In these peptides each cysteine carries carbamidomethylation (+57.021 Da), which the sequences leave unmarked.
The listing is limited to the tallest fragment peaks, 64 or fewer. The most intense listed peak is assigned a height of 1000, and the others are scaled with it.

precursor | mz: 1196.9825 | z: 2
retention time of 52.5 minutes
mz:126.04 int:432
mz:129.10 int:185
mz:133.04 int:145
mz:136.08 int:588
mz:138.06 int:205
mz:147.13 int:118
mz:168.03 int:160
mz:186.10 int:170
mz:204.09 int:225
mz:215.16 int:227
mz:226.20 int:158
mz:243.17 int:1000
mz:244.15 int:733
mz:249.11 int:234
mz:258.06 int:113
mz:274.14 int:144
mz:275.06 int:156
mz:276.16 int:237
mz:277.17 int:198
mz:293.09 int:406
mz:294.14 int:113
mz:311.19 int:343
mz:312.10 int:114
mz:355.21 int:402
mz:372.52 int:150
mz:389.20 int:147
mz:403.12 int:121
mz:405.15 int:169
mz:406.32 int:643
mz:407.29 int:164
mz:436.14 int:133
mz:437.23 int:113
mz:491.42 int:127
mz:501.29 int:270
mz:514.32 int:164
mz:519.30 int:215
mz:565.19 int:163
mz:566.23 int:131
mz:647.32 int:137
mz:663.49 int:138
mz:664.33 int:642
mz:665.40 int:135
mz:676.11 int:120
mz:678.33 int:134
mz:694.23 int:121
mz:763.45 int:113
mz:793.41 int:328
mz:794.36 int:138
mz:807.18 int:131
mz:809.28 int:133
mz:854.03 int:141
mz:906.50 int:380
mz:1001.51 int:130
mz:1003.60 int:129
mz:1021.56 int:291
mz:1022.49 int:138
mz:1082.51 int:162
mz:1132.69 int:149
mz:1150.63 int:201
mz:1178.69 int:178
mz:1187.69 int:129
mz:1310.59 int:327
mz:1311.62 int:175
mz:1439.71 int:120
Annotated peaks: 147.13 y1, 664.33 y5, 793.41 y6, 906.50 y7, 1021.56 y8, 1150.63 y9, 1310.59 y10, 1439.71 y11, 243.17 b2, 406.32 b3, 519.30 b4, 794.36 b6, 129.10 y1-H2O, 226.20 y2-H2O, 355.21 y3-H2O, 647.32 y5-NH3, 1003.60 y8-H2O, 215.16 a2, 501.29 y4 or b4-H2O, 136.08 immonium Y, 407.29 b3 13C, 665.40 y5 13C, 1022.49 y8 13C, 1311.62 y10 13C
First choice: LEYLCDCECEDLEYQEPK, probability 99%
Modified residues: only the fixed ones
Chemical formula: C100H149N23O39S3
Monoisotopic mass: 2391.9545 Da
Mass error: -1.7 ppm
Intensity explained: 49%
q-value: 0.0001

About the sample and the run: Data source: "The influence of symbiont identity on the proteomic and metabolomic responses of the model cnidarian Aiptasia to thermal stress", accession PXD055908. In terms of species, the sample is from Exaiptasia diaphana. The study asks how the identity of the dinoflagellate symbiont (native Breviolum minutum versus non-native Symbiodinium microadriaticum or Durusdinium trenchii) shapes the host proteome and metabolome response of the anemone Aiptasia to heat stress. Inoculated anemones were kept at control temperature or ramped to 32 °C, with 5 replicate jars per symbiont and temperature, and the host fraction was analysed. Sample conditions: material: host tissue fraction (symbionts removed). Peptides were generated by digestion with trypsin. The instrument in this experiment was Orbitrap Fusion Lumos; ions were fragmented by HCD. The fragment scans are low resolution (about ±0.5 m/z).